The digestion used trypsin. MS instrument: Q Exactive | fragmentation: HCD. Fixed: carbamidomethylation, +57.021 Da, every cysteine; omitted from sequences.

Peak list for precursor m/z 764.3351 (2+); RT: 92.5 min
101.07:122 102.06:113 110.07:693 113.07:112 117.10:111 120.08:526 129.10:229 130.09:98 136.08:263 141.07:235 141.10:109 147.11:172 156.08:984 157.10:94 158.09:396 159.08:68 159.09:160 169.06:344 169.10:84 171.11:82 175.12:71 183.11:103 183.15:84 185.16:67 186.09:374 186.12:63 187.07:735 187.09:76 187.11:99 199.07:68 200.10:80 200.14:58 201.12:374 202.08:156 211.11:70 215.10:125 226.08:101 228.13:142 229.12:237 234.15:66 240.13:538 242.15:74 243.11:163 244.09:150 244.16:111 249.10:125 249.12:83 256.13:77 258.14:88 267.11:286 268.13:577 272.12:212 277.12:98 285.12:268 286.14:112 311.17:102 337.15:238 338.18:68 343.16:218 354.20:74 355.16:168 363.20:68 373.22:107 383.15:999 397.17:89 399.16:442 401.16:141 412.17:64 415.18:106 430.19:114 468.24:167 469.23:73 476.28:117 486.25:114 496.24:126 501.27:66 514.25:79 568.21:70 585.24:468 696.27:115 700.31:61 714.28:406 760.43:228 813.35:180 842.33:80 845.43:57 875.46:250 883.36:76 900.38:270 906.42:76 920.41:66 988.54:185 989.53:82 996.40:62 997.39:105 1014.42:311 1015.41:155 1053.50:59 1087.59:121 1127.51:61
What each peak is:
a1 102.06
imm H 110.07
internal GV-CO 129.10
y1 156.08
internal GV 157.10
a2 159.08
imm W 159.09
b2-H2O 169.06
internal SV-H2O 169.10
b2 187.07
internal SV 187.11
internal LN-CO 200.14
internal DL-CO 201.12
internal NS 202.08
internal VD 215.10
internal NE-H2O 226.08
internal LN 228.13
internal DL 229.12
internal NE 244.09
a3 258.14
y2-H2O 267.11
b3-H2O 268.13
internal GVD 272.12
y2 285.12
b3 286.14
internal DLN 343.16
b4-H2O 383.15
y3 399.16
b4 401.16
a5 486.25
b5-H2O 496.24
b5 514.25
y4-NH3 568.21
y4 585.24
y5-H2O 696.27
y5 714.28
y6 813.35
y7-NH3 883.36
y7 900.38
y8-H2O 996.40
y8 1014.42
y9 1127.51
Top candidate: EGVDLNSVEWNEH
Estimated probability: 0.99
Modifications: none; Formula: C65H94N18O25; Calculated monoisotopic mass: 1526.6638 Da; Precursor mass error: -5.3 ppm; Explained intensity: 58%; Stretches of unproven order: E1-G2